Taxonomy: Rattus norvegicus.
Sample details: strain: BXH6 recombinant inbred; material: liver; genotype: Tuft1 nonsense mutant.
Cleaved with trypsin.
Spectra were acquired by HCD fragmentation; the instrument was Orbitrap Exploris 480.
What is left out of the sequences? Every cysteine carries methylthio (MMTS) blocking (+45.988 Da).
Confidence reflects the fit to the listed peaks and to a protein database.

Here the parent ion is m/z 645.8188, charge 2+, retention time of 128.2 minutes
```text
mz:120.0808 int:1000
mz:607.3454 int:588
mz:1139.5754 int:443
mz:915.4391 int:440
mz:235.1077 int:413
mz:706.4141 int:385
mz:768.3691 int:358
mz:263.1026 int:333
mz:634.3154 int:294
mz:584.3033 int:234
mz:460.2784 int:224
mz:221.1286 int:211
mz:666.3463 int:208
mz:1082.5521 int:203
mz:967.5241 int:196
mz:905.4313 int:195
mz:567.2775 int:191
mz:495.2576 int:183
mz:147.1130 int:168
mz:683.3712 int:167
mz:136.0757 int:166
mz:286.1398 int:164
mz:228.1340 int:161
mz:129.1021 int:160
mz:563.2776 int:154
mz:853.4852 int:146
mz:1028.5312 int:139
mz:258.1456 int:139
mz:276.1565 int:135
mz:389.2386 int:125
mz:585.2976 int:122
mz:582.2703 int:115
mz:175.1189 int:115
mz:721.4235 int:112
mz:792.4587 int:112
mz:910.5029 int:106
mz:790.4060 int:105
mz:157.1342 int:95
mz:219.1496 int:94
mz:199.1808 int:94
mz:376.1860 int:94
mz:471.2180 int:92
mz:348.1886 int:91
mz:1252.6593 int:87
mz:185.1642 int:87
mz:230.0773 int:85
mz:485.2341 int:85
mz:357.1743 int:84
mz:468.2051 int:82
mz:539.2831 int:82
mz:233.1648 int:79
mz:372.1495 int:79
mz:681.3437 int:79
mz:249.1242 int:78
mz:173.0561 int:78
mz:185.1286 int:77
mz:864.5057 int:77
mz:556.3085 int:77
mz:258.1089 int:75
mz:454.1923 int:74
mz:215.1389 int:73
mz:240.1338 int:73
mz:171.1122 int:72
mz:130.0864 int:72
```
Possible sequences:
1. DFLFSVMFER 0.99
Theoretical neutral mass: 1289.6114 Da
Intensity explained: 31%
Protein match: Calcium uptake protein 2, mitochondrial (Micu2, F1LMJ8)
Species: Rattus norvegicus
Observed mass: 1289.623 Da
Residues whose order the peaks leave open: D1-F2, M7-E9
Peaks accounted for: 175.12 is y1, 582.27 is y4, 681.34 is y5, 768.37 is y6, 915.44 is y7, 1028.53 is y8, 263.10 is b2, 376.19 is b3, 235.11 is a2, 348.19 is a3, 495.26 is internal FLFS, 120.08 is immonium F